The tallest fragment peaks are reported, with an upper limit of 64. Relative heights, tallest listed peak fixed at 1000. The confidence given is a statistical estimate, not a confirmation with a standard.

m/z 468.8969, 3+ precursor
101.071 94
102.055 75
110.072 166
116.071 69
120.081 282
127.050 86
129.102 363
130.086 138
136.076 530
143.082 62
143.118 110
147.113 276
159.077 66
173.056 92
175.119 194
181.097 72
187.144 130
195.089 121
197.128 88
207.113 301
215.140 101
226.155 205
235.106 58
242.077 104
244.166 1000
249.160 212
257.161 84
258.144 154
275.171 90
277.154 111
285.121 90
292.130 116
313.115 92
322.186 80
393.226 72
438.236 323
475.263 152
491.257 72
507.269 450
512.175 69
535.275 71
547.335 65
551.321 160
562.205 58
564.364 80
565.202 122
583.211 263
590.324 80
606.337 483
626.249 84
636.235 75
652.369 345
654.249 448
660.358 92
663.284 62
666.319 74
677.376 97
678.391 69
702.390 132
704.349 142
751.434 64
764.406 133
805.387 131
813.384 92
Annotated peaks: imm(Q) (101.071) | imm(H) (110.072) | y1-H2O (129.102) | y1-NH3 (130.086) | imm(Y) (136.076) | y1 (147.113) | b2 (195.089) | y2-H2O (257.161) | y2-NH3 (258.144) | y2 (275.171) | y3 (438.236) | b5 (512.175) | y4 (551.321) | b6-H2O (565.202) | b6 (583.211) | b7-H2O (636.235) | y5 (652.369) | b7 (654.249) | y6 (751.434)
Assignment: GHDDSAAVTLYQK
Estimated probability: 99%
PTMs: none
Chemical formula: C60H93N17O22
Calculated monoisotopic mass: 1403.6681 Da
Intensity explained: 37%
Source protein: Flagellar attachment zone protein 1 conserved domain-containing protein (Tb03.27F10.360, Q57WY4)
Residues: 79-91
Species: Trypanosoma brucei
Measured neutral mass: 1403.669 Da

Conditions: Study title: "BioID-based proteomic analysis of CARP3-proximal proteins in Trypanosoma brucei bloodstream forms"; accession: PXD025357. Species: Trypanosoma brucei. Protease used: trypsin. The instrument in this experiment was Q Exactive. Processing: isotope clusters collapsed and converted to charge 1; other peaks left as measured.